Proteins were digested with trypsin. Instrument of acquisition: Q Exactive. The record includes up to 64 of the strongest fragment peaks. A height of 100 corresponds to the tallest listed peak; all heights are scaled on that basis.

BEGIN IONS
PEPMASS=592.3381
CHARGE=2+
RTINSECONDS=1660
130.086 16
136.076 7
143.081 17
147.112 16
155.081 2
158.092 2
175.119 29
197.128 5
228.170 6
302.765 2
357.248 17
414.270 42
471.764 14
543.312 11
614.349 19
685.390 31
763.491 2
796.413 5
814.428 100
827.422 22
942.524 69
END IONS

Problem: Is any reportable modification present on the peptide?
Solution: None.

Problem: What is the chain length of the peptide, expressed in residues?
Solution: Peptide length = 12 residues.

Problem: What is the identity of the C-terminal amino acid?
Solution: It is lysine (K).

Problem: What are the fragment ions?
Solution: 147.112 y1, 357.248 y3, 414.270 y4, 543.312 y5, 614.349 y6, 685.390 y7, 814.428 y8, 942.524 y9, 471.764 y9++, 143.081 b2, 827.422 b9, 130.086 y1-NH3, 796.413 y8-H2O, 155.081 internal GP, 228.170 internal VK

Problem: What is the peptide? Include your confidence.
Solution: AAVKEAAEGPLK
How sure: high, 99%